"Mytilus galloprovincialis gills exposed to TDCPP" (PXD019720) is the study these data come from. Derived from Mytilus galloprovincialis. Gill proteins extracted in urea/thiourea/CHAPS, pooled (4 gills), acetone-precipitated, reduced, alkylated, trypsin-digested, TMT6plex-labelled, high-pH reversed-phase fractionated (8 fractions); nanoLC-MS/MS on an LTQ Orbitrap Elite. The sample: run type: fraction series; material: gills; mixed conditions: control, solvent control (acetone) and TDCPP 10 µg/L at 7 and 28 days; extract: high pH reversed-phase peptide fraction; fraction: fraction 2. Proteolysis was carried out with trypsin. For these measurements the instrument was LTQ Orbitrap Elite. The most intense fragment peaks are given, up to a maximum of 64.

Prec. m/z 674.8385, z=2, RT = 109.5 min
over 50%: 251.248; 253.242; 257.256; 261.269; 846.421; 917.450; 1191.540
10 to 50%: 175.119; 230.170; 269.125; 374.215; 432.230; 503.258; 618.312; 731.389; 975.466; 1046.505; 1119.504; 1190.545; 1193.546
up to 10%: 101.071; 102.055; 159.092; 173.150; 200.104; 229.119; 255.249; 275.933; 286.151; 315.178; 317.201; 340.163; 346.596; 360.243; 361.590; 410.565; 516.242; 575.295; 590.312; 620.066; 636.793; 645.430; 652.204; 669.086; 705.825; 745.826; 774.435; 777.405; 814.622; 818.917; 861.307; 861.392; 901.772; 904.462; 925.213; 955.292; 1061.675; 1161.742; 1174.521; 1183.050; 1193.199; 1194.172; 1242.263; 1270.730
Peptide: (tmt)-SDWLDEAQR
Confidence in the match: 0.99
Mods: a TMT 6/10/11-plex tag on the N-terminus; Theoretical neutral mass: 1347.6622 Da; Precursor error: +0.2 ppm; Residues the ladder does not order: none
Matched peaks:
b5 846.421
y7 917.450
tag ion 230.170
y4 503.258
b3 618.312
b2 432.230
y1 175.119
b6 975.466
y3 374.215
b7 1046.505
b4 731.389
imm. E 102.055
imm. Q 101.071
imm. W 159.092
y2-NH3 286.151
a3 590.312
b1 317.201